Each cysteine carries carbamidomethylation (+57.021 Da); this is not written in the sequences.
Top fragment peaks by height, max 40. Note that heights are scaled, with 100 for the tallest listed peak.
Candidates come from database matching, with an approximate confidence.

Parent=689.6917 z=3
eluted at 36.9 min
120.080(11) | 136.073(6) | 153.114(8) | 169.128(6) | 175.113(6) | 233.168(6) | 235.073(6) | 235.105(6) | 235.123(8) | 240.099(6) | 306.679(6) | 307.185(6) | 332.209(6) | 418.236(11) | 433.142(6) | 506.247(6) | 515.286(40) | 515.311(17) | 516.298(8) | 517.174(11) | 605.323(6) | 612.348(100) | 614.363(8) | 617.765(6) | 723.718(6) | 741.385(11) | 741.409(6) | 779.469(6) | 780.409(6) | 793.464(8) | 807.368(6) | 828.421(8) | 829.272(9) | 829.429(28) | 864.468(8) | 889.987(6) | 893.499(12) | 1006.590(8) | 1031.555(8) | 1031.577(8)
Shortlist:
#1 VSTPHSLGILSM[+15.9949]SEPPSVGR - 0.90
Modified residues: oxidation on M12 | Mass error: +3.2 ppm | Share of listed intensity explained: 43% | Cleavages seen: 6 of 19 | Precursor neutral mass: 2066.053 Da | Stretches of unproven order: V1-M12, S17-G19
Identified fragments:
y1	175.113
int. SM[+15.9949]	235.073
y6++	306.679
y4	418.236
y5	515.286
y5 M+1	516.298
y6	612.348
y7	741.385
y8	828.421

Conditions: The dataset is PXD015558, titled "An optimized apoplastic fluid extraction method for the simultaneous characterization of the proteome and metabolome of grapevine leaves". The analysed material came from Vitis vinifera. Conditions of this sample: material: leaf apoplastic fluid; extract: apoplastic proteins, methanol/ammonium acetate precipitated, in-gel trypsin digest. The proteins underwent trypsin digestion. The instrument in this experiment was TripleTOF 6600.